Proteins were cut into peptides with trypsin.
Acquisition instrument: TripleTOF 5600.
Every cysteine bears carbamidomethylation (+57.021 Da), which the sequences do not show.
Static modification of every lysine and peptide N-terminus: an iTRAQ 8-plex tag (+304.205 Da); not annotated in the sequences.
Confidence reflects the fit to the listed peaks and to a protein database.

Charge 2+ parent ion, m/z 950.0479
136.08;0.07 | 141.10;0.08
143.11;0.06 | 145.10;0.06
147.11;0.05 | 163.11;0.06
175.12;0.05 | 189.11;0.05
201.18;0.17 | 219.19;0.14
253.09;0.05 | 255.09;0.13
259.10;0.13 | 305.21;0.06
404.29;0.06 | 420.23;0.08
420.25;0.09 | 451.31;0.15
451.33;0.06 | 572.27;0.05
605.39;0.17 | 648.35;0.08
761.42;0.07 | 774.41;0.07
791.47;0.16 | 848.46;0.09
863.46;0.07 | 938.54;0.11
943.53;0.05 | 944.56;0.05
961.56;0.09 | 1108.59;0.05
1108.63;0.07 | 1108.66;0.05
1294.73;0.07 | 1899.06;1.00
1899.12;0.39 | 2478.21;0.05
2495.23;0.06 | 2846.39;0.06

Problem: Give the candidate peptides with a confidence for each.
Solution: DLDISLFWPGK - 0.99

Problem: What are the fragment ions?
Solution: whole tag (305.21) | b1 (420.23) | y3 (605.39) | b3 (648.35) | y4 (791.47) | b5 (848.46) | y5 (938.54) | b6-H2O (943.53) | b6 (961.56) | b7 (1108.63)

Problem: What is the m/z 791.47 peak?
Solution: m/z 791.47 is labelled y4, which refers to the last 4 residues (WPGK), charge 1+.

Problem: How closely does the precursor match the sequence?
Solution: The computed m/z is 950.0454; the error is therefore +2.6 ppm.